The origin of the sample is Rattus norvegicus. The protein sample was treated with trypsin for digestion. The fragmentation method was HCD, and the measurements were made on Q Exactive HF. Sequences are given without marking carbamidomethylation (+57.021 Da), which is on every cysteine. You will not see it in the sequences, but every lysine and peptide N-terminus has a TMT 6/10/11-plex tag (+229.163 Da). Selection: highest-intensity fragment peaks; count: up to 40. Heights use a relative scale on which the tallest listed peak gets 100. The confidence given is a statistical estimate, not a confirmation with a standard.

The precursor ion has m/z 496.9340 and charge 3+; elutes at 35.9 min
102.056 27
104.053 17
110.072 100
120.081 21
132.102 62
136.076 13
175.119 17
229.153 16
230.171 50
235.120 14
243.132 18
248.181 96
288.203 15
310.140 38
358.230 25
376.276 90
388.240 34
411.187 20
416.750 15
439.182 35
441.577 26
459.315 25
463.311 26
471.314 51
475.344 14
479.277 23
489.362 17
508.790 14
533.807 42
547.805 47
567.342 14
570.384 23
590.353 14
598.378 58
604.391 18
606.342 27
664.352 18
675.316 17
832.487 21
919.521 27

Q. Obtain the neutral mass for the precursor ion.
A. 1487.780 Da [(m/z − 1.00728) × 3].

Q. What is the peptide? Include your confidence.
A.
* ASPLPHSPPDEL	very high, 98%

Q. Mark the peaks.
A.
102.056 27 imm. E
104.053 17 n/a
110.072 100 imm. H
120.081 21 n/a
132.102 62 y(1)
136.076 13 n/a
175.119 17 n/a
229.153 16 n/a
230.171 50 whole tag
235.120 14 n/a
243.132 18 y(2)-H2O
248.181 96 n/a
288.203 15 n/a
310.140 38 int PPD
358.230 25 n/a
376.276 90 n/a
388.240 34 b(2)
411.187 20 n/a
416.750 15 b(6)++
439.182 35 int PPDE
441.577 26 n/a
459.315 25 n/a
463.311 26 n/a
471.314 51 n/a
475.344 14 n/a
479.277 23 n/a
489.362 17 n/a
508.790 14 b(8)++
533.807 42 n/a
547.805 47 n/a
567.342 14 n/a
570.384 23 a(4)
590.353 14 n/a
598.378 58 b(4)
604.391 18 n/a
606.342 27 n/a
664.352 18 n/a
675.316 17 n/a
832.487 21 b(6)
919.521 27 b(7)

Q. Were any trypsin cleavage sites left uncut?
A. No missed sites.

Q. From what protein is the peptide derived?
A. Protein canopy homolog 3 (Cnpy3, G3V828), residues 350 to 361.

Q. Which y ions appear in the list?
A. y1.